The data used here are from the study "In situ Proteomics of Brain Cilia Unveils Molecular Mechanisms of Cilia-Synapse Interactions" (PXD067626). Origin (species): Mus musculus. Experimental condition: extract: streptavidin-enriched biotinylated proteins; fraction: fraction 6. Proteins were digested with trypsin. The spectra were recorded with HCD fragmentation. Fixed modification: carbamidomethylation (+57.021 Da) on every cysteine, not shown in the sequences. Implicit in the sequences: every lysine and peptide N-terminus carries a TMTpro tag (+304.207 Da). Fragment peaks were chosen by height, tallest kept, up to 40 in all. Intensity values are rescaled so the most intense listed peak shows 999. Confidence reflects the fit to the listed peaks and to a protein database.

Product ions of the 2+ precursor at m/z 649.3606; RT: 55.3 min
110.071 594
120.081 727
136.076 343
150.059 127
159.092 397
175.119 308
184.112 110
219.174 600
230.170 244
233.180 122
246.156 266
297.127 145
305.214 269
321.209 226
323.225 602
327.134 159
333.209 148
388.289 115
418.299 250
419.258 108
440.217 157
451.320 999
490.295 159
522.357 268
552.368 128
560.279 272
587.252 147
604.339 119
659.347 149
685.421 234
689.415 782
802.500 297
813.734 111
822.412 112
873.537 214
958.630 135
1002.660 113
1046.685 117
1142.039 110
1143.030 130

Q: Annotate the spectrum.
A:
- 150.059: y1
- 297.127: y2
- 418.299: b1
- 689.415: b4
- 802.500: b5
- 873.537: b6
- 120.081: imm. F
- 305.214: intact tag

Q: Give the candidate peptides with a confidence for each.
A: IVGDLAQFM
Match probability: 99%
Alternative assignments: none in contention

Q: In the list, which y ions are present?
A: y1 and y2.

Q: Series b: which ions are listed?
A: b1, b4, b5 and b6.